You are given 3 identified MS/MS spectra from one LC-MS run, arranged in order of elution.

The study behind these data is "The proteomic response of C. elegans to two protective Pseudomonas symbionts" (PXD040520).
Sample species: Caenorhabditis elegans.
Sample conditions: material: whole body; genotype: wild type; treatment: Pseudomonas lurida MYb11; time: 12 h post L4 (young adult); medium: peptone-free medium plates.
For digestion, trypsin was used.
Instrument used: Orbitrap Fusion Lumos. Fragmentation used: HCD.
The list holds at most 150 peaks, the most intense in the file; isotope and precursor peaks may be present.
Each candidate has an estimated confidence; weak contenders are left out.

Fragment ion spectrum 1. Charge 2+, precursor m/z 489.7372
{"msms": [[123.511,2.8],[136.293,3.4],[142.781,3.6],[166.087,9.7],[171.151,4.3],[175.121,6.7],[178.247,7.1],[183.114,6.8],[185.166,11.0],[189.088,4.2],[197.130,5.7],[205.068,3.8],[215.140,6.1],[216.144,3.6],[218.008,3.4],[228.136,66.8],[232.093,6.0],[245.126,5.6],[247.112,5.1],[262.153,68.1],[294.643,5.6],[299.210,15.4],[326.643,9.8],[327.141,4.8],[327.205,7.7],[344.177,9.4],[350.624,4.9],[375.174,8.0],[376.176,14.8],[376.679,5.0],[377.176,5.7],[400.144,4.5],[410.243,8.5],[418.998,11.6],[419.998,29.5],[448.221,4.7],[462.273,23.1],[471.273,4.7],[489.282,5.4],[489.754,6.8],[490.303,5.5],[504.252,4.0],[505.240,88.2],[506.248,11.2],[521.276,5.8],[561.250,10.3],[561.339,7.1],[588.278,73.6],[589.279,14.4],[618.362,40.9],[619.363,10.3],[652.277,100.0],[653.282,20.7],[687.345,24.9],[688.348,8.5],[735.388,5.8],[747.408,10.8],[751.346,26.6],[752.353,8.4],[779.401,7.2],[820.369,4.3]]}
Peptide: GGLVM[+15.9949]GADSR
Confidence: secure
Competing matches: -
Modified residues: oxidation on M5
Matched intensity: 68%
Observed mass: 977.460 Da
Labelled peaks: y1 175.121 | y2 262.153 | y4 448.221 | y5 505.240 | y6 652.277 | y6++ 326.643 | y7 751.346 | y7++ 376.176 | b3 228.136 | b4 327.205 | y2-NH3 245.126 | y6-CH4SO 588.278 | y6-CH4SO++ 294.643 | y7-CH4SO 687.345 | y7-CH4SO++ 344.177 | b5-CH4SO 410.243 | a4 299.210 | int(M[+15.9949]G) 205.068 | int(VM[+15.9949]) 247.112 | int(VM[+15.9949]GA) 375.174 | y7++ M+1 376.679 | y5 M+1 506.248 | y6-CH4SO M+1 589.279 | y6 M+1 653.282 | y7-CH4SO M+1 688.348 | y7 M+1 752.353
Probable co-eluting peptide: SGSEGVSSLR/2 at m/z 489.75, with b3 232.093 | y4 462.273 | y5 561.339 | y6 618.362 | y7 747.408

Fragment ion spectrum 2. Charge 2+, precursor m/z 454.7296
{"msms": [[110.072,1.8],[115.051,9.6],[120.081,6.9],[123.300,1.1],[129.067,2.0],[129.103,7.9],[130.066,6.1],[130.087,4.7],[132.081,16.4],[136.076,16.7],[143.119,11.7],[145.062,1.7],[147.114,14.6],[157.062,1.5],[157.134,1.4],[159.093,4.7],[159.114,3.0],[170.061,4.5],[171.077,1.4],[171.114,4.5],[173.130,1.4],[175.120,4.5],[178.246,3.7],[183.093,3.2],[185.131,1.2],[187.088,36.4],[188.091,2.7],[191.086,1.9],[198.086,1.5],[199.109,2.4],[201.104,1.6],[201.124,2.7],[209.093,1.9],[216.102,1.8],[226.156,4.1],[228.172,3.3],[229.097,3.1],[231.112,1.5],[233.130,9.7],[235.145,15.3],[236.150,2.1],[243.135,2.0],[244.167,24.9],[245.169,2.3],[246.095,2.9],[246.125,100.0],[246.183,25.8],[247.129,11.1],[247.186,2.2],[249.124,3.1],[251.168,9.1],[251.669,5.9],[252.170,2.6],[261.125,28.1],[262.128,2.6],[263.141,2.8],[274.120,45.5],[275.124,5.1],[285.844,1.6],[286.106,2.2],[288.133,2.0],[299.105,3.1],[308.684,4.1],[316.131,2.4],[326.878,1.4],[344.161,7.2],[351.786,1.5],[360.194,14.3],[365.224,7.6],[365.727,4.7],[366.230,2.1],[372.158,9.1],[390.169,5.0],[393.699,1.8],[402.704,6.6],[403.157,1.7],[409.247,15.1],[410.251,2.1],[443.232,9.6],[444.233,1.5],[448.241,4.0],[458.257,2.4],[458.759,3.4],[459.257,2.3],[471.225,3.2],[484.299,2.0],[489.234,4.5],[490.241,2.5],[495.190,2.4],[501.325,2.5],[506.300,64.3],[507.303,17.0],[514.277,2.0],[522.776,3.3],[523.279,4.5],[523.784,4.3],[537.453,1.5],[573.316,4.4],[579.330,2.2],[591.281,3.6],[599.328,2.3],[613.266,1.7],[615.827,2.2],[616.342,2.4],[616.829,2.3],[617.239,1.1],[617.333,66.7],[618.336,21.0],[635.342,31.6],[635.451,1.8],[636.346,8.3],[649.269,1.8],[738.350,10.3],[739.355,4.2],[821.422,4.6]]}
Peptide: SWEPYVK
Confidence: secure
Competing matches: -
Modified residues: none
Matched intensity: 63%
Observed mass: 907.445 Da
Labelled peaks: y1 147.114 | y2 246.183 | y3 409.247 | y4 506.300 | y5 635.342 | y6 821.422 | b2 274.120 | y1-H2O 129.103 | y1-NH3 130.087 | y2-H2O 228.172 | y5-H2O 617.333 | y6-NH3++ 402.704 | a2 246.125 | int(PY-CO) 233.130 | int(YV-CO) 235.145 | int(PY) 261.125 | int(YV) 263.141 | int(WE) 316.131 | int(PYV) 360.194 | int(EPY-H2O) 372.158 | int(EPY) 390.169 | int(EPYV) 489.234 | imm(Y) 136.076 | imm(W) 159.093 | int(YV-CO) M+1 236.150 | a2 M+1 247.129 | y2 M+1 247.186 | int(PY) M+1 262.128 | b2 M+1 275.124 | y3 M+1 410.251 | int(EPYV) M+1 490.241 | y4 M+1 507.303 | y5-H2O M+1 618.336 | y5 M+1 636.346

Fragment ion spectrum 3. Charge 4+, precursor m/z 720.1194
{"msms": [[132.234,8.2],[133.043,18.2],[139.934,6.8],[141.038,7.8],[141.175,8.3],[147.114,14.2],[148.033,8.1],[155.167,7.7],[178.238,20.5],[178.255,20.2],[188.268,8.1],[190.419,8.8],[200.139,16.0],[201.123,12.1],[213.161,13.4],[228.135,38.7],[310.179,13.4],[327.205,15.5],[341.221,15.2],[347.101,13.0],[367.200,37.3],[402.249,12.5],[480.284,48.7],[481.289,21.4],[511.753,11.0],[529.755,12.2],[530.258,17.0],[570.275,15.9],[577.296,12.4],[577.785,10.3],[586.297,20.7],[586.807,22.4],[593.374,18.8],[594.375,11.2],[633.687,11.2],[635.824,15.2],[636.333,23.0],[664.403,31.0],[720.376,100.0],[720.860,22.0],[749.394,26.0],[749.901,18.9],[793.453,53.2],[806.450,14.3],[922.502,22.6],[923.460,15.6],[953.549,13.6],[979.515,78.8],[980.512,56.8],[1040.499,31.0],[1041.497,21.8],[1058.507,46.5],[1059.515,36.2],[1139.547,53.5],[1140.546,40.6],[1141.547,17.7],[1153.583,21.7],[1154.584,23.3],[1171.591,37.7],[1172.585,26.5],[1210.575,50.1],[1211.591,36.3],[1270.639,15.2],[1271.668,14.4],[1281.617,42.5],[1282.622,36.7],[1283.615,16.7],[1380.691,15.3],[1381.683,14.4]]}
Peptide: EALEKDEGSVLVQVVAAC[+57.0215]GEEAILGYK
Confidence: secure
Competing matches: -
Modified residues: carbamidomethylation on C18
Matched intensity: 74%
Observed mass: 2876.448 Da
Labelled peaks: y1 147.114 | y2 310.179 | y3 367.200 | y4 480.284 | y5 593.374 | y6 664.403 | y7 793.453 | y8 922.502 | y9 979.515 | y10 1139.547 | y10++ 570.275 | y11 1210.575 | y12 1281.617 | y13 1380.691 | b10 1058.507 | b10++ 529.755 | b11 1171.591 | b11++ 586.297 | b12 1270.639 | b12++ 635.824 | b14++ 749.394 | b10-H2O 1040.499 | b11-H2O 1153.583 | b11-NH3 1154.584 | b11-H2O++ 577.296 | b11-NH3++ 577.785 | int(VQ-CO) 200.139 | int(VL) 213.161 | int(VQ) 228.135 | int(VQV) 327.205 | int(LVQ) 341.221 | int(C[+57.0215]GE) 347.101 | imm(C(cam)) 133.043 | y4 M+1 481.289 | y5 M+1 594.375 | b14++ M+1 749.901 | y9 M+1 980.512 | b10-H2O M+1 1041.497 | b10 M+1 1059.515 | y10 M+1 1140.546 | y10 M+2 1141.547 | b11 M+1 1172.585 | y12 M+1 1282.622 | y12 M+2 1283.615 | y13 M+1 1381.683